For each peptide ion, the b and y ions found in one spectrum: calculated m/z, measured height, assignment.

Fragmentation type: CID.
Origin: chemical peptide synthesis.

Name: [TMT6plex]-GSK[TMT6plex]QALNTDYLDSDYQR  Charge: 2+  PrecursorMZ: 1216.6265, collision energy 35
466.2408 350 y3
581.2678 20 y4
638.2780 10 y10++
668.2998 739 y5
687.3931 60 b9++
731.4816 130 b3
768.9247 20 b10++
783.3268 80 y6
825.4668 20 b11++
859.5402 140 b4
882.9803 80 b12++
896.4108 30 y7
930.5773 160 b5
984.0098 110 b14++
1030.0183 40 y15++
1043.6614 180 b6
1059.4741 939 y8
1065.5414 60 b15++
1129.5707 90 b16++
1157.7042 220 b7
1174.5011 80 y9
1258.7520 30 b8
1275.5488 100 y10
1373.7789 999 b9
1389.5917 130 y11
1502.6758 80 y12
1536.8423 80 b10
1573.7129 80 y13
1649.9263 90 b11
1701.7715 50 y14
1764.9532 689 b12
1851.9852 20 b13
1967.0122 250 b14

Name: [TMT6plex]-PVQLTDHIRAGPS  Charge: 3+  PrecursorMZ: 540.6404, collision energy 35
203.1026 137 y2
260.1241 25 y3
300.6768 12 y6++
327.2230 50 b1
331.1612 25 y4
369.2063 774 y7++
426.2914 524 b2
477.2436 275 y9++
487.2623 849 y5
510.7874 999 b7++
533.7856 75 y10++
554.3500 749 b3
567.3295 200 b8++
597.8149 37 y11++
600.3464 861 y6
645.3800 287 b9++
647.3491 75 y12++
667.4340 749 b4
680.8986 437 b10++
709.4093 587 b11++
737.4053 462 y7
757.9357 50 b12++
768.4817 212 b5
852.4323 362 y8
883.5087 699 b6
953.4799 225 y9
1020.5676 37 b7
1066.5640 25 y10

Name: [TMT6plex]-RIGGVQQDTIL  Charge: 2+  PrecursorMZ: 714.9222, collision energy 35
386.2713 20 b1
420.7663 30 b6++
484.7956 60 b7++
542.3090 999 b8++
556.3768 10 b3
592.8329 500 b9++
613.3983 50 b4
649.3749 300 b10++
840.5253 40 b6
968.5839 20 b7
1083.6108 40 b8
1184.6584 40 b9

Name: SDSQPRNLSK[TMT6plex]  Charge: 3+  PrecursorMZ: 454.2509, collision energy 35
203.0663 80 b2
288.6996 20 y3++
290.0983 30 b3
336.1590 10 b6++
345.7210 10 y4++
376.2757 130 y1
393.1805 20 b7++
418.1569 130 b4
423.7716 30 y5++
463.3078 250 y2
472.2979 999 y6++
493.2385 60 b9++
536.3273 100 y7++
576.3918 10 y3
579.8433 529 y8++
637.3568 20 y9++
671.3107 10 b6

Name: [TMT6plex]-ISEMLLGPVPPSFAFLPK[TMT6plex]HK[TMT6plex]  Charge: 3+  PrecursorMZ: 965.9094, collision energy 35
343.2543 20 b1
376.2757 40 y1
430.2863 10 b2
484.3263 80 y4++
513.3347 40 y2
540.8683 30 y5++
559.3289 50 b3
614.4025 20 y6++
649.9211 20 y7++
690.3694 110 b4
723.4553 10 y8++
766.9713 20 y9++
803.4534 210 b5
815.4977 40 y10++
864.0240 999 y11++
870.5925 30 y3
913.5583 50 y12++
916.5375 290 b6
967.6453 40 y4
973.5590 140 b7
990.5954 210 y14++
1047.1375 100 y15++
1070.6117 20 b8
1080.7294 50 y5
1103.6794 40 y16++
1169.1997 30 y17++
1169.6802 320 b9
1192.1968 20 b18++
1227.7977 40 y6
1260.7263 30 b19++
1277.2371 30 y19++
1298.8348 30 y7
1445.9033 10 y8
1629.9882 20 y10
1727.0409 40 y11

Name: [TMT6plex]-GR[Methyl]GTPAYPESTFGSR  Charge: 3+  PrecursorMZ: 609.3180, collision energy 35
175.1190 60 y1
229.1579 20 b2++
233.6241 50 y4++
257.6686 50 b3++
262.1510 70 y2
284.1479 90 y5++
287.1917 440 b1
308.1924 60 b4++
319.1725 90 y3
327.6639 300 y6++
356.7188 40 b5++
392.1852 70 y7++
392.2374 340 b6++
440.7116 579 y8++
457.3084 150 b2
466.2408 130 y4
473.7690 999 b7++
514.3299 100 b3
522.2433 90 y9++
522.2954 110 b8++
557.7618 240 y10++
567.2885 509 y5
586.8167 689 b9++
606.2882 20 y11++
615.3776 120 b4
630.3327 60 b10++
654.3206 579 y6
656.8120 140 y12++
680.8566 180 b11++
685.3228 50 y13++
712.4304 60 b5
754.3907 430 b12++
770.3812 160 y14++
782.9015 240 b13++
783.3632 240 y7
783.4675 230 b6
826.4175 360 b14++
880.4159 759 y8
946.5308 400 b7
1043.4792 50 y9
1043.5835 10 b8
1211.5691 20 y11
1507.7743 10 b12

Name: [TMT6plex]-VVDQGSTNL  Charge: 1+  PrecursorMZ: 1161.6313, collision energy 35
329.2386 40 b1
428.3070 160 b2
543.3340 999 b3
619.3046 20 y6
671.3926 280 b4
728.4140 190 b5
734.3315 10 y7
815.4460 270 b6
833.4000 40 y8
916.4937 230 b7
1030.5366 619 b8

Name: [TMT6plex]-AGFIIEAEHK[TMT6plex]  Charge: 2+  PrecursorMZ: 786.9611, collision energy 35
301.2073 160 b1
358.2288 160 b2
376.2757 609 y1
478.2741 70 y6++
505.2972 649 b3
513.3347 929 y2
599.3269 60 b9++
608.3504 70 y8++
618.3813 819 b4
636.8611 70 y9++
642.3773 230 y3
713.4144 719 y4
731.4653 599 b5
842.4570 579 y5
860.5079 819 b6
931.5450 410 b7
955.5410 719 y6
1060.5876 999 b8
1068.6251 410 y7
1197.6465 300 b9
1215.6935 220 y8
1272.7150 250 y9